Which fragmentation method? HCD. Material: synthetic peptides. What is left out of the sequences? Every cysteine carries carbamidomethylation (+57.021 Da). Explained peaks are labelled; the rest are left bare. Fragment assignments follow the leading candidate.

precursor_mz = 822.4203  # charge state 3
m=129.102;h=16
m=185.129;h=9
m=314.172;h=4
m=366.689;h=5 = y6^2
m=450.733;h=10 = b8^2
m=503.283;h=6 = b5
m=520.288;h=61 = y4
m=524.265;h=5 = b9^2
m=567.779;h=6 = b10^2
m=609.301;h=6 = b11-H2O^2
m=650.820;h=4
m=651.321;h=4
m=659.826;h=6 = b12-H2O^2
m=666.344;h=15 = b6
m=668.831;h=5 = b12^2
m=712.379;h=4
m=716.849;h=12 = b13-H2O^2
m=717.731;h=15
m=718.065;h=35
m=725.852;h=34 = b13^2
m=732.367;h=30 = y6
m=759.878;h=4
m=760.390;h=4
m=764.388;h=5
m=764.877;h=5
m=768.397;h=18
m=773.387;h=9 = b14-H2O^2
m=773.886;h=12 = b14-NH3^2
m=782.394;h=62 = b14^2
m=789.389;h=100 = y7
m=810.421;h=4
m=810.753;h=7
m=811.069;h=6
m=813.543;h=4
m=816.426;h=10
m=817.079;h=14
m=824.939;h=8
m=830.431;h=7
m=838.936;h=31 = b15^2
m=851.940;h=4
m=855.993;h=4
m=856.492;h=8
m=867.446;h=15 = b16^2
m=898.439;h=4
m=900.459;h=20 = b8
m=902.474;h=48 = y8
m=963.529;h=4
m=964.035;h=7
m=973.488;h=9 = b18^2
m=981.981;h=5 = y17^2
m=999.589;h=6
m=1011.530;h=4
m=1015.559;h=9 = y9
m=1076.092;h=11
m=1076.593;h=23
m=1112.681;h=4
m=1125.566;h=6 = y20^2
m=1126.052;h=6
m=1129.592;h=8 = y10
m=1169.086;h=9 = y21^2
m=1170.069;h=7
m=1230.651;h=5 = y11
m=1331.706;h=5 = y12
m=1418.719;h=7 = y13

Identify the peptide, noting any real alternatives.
{"KSTSVYPHFSTTNLIGPDPTFR": 0.99}

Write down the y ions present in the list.
y4, y6, y7, y8, y9, y10, y11, y12, y13, y17, y20 and y21.

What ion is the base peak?
The ion y7 accounts for m/z 789.389: the last 7 residues (GPDPTFR), charge 1+.

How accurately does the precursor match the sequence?
m/z calculated: 822.4202. Resulting error: +0.2 ppm.

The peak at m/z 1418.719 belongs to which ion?
What appears at m/z 1418.719 is y13, namely the last 13 residues (STTNLIGPDPTFR), charge 1+.